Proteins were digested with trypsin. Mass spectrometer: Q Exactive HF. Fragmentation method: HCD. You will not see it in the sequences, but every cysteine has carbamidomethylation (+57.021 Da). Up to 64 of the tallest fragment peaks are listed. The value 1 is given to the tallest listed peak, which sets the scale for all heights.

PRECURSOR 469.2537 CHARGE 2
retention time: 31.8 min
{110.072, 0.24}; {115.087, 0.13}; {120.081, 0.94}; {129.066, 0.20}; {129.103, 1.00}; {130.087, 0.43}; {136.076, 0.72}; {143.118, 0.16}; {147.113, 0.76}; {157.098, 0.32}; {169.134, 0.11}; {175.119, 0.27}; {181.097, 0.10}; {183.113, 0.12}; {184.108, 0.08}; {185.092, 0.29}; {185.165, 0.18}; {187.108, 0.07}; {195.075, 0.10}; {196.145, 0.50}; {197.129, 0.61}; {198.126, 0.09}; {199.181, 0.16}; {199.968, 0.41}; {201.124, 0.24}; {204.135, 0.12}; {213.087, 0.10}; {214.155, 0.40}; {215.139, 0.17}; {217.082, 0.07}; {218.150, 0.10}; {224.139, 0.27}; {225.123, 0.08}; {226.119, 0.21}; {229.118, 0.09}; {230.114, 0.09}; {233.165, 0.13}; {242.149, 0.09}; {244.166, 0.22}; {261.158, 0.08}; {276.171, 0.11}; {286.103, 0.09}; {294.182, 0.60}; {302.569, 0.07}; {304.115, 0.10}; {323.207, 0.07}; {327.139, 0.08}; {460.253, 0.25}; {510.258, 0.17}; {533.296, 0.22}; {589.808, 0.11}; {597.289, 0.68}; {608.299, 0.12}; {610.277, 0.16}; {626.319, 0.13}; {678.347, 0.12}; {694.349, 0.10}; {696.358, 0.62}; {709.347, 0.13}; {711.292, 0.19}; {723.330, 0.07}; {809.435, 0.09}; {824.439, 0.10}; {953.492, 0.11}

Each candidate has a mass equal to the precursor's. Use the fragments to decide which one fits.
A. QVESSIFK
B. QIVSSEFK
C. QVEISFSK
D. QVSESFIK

Best fit: B

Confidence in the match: 99%
Marked peaks: 147.113 y1; 294.182 y2; 510.258 y4; 597.289 y5; 696.358 y6; 809.435 y7; 242.149 b2; 129.103 y1-H2O; 130.087 y1-NH3; 276.171 y2-H2O; 678.347 y6-H2O; 224.139 b2-H2O; 225.123 b2-NH3; 323.207 b3-H2O; 626.319 b6-H2O; 214.155 a2; 460.253 prec-H2O++; 286.103 internal SSE-H2O; 304.115 internal SSE; 120.081 imm. F